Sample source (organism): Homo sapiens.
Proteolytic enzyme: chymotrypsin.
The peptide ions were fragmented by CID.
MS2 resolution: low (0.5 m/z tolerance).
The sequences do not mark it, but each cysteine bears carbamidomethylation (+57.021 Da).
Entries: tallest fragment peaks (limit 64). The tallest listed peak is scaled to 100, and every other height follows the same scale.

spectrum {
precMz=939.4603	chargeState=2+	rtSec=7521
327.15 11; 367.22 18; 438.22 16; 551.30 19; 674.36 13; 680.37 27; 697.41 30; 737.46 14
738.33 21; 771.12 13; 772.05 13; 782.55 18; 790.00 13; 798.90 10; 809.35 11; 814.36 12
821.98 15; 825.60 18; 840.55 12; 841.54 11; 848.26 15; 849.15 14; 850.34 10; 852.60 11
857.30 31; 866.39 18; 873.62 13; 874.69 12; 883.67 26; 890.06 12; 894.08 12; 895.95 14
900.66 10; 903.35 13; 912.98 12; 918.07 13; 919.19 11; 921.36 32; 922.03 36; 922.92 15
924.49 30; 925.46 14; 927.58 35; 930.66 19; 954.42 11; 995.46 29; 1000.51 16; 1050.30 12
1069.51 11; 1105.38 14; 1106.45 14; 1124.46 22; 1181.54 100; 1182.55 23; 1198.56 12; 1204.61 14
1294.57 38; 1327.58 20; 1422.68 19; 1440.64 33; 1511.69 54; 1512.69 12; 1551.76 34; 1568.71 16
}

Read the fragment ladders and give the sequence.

From precursor m/z 939.4603 and charge 2+, the neutral mass comes to 1876.906 Da.

Reading the y ions from the C-terminus, with water plus a proton (19.018) as the start:
y ion 367.22: +348.20 = an unresolved gap
y ion 551.30: +184.08 = a gap that may be A + L/I, or P + S (this step gives no order)
y ion 809.35: +258.05 = maybe E + E
y ion 924.49: +115.14 = D
y ion 995.46: +70.97 = A
y ion 1124.46: +129.00 = E
y ion 1181.54: +57.08 = G
y ion 1294.57: +113.03 = L/I
y ion 1422.68: +128.11 = K/Q
y ion 1551.76: +129.08 = E
Remaining mass between the last y ion and MH+: 326.15 = maybe Y + Y

b ions read from the N-terminal end; the starting point is a proton (1.007):
b ion 327.15: +326.14 = maybe Y + Y
b ion 697.41: +370.26 = an unresolved gap
b ion 954.42: +257.01 = a gap that may be A + W, or C(+57.02) + P, or E + K/Q, or R + T (this step gives no order)
b ion 1069.51: +115.09 = D
b ion 1198.56: +129.05 = E
b ion 1327.58: +129.02 = E
b ion 1440.64: +113.06 = L/I
b ion 1511.69: +71.05 = A
b ion 1568.71: +57.02 = G
What remains between the final b ion and the whole peptide (MH+, less water)? 291.19 = a gap that may be C(+57.02) + M, or K/Q + Y (this step gives no order)

Partial sequence: <gap 326.14>E(K/Q)LGEADEELAG<gap 291.19>. Leu and Ile weigh the same, so both are written L.

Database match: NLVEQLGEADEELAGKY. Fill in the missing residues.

326.14 = NLV (calculated 326.195)
291.19 = KY (calculated 291.158)
The whole peptide comes to 1876.905 Da, against 1876.906 measured.

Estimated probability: 0.99
Labelled peaks: b3 327.15, y3 367.22, y4 or b4-H2O 438.22, y5 551.30, y6 or b6-NH3 680.37, b6 697.41, b7-NH3 737.46, y7 809.35, b8-NH3 866.39, y8 924.49, y8 M+1 925.46, p-H2O 2+ 930.66, b9 954.42, y9 995.46, b10 1069.51, y10 1124.46, y11 1181.54, y11 M+1 1182.55, b11 1198.56, y12 1294.57, b12 1327.58, y13 1422.68, b13 1440.64, b14 1511.69, b14 M+1 1512.69, y14 1551.76, b15 1568.71